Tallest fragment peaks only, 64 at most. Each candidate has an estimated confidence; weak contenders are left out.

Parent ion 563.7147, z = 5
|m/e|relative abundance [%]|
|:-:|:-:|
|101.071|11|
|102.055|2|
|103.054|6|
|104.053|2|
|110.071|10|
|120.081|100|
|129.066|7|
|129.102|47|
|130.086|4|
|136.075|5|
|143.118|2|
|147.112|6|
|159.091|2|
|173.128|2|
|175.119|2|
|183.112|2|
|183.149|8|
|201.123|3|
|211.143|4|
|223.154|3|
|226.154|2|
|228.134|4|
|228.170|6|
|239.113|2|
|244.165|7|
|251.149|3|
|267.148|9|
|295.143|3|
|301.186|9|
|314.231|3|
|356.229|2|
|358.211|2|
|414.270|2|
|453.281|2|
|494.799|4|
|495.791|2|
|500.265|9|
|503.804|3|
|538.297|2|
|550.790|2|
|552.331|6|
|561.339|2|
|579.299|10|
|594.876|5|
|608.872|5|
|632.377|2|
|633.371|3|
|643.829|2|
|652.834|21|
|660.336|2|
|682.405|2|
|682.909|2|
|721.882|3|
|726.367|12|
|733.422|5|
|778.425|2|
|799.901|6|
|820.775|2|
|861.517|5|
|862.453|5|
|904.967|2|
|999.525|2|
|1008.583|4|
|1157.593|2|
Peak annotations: y1 +K = 147.112, y2 +P = 244.165, y3 +G = 301.186, y4 +L = 414.270, y5 +F = 561.339, y6 +A = 632.377, y7 +T = 733.422, y9 +HE = 999.525, y9^2 = 500.265, y10^2 +T = 550.790, y11 +G = 1157.593, y11^2 = 579.299, y12^2 +F = 652.834, y13^2 +F = 726.367, y14^2 +F = 799.901, y16^2 +PI = 904.967, b2 +GA = 129.066, b3 +V = 228.134, b4 +K = 356.229, b5 +P = 453.281, b10^2 = 503.804, b11^2 +P = 552.331, b12^2 +I = 608.872, b13^2 +F = 682.405, y1-H2O = 129.102, y1-NH3 = 130.086, y2-H2O = 226.154, y7-H2O^2 = 358.211, y12-H2O^2 = 643.829, b7-H2O = 633.371, b10-H2O^2 = 494.799, a2 = 101.071, int. LP-CO = 183.149, int. LP = 211.143, int. VK = 228.170, int. TH = 239.113, int. FF-CO = 267.148, int. FF = 295.143, int. PPTNK = 538.297, imm. E = 102.055, imm. H = 110.071, imm. F = 120.081, b13^2 isotope = 682.909
Interpretation: GAVKPPTNKLPIFFFGTHETAFLGPK
Confidence in the match: confident, 99%
Other possibilities: nothing close
Monoisotopic mass: 2813.5269 Da | Error: +3.6 ppm | Bond coverage: 19 of 25 | Protein: PC4 and SFRS1-interacting protein (PSIP1, O75475) | Observed mass: 2813.537 Da | Order not shown by the fragments: G1-A2, P6-L10, H18-E19

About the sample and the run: The sample derives from Homo sapiens. Fragmented by HCD.